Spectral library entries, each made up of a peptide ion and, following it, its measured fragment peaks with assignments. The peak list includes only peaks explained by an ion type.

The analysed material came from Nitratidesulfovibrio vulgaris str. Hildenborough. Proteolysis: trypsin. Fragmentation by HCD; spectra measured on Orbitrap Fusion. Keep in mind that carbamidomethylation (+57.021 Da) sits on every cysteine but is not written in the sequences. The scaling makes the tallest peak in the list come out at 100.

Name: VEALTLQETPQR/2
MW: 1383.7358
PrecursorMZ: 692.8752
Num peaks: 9
201.124 19 a(2)+
229.119 70 b(2)+
300.156 93 b(3)+
630.322 19 y(5)+
758.386 100 y(6)+
871.469 63 y(7)+
972.516 89 y(8)+
1156.638 34 y(10)+
1285.686 16 y(11)+
ID confidence: firm

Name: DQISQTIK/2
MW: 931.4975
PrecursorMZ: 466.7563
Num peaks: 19
101.071 22 immonium Q
129.103 6 y(1)-H2O+
130.087 7 y(1)-NH3+
147.113 30 y(1)+
216.099 23 a(2)+
226.084 16 b(2)-H2O+
227.068 27 b(2)-NH3+
244.094 100 b(2)+
260.198 7 y(2)+
299.136 8 int. SQT-H2O
317.147 9 int. SQT
361.246 18 y(3)+
400.241 11 y(7)-H2O++
430.231 8 int. ISQT
472.281 7 y(4)-NH3+
576.338 96 y(5)+
671.413 6 y(6)-H2O+
689.424 71 y(6)+
800.457 5 y(7)-NH3+
ID confidence: firm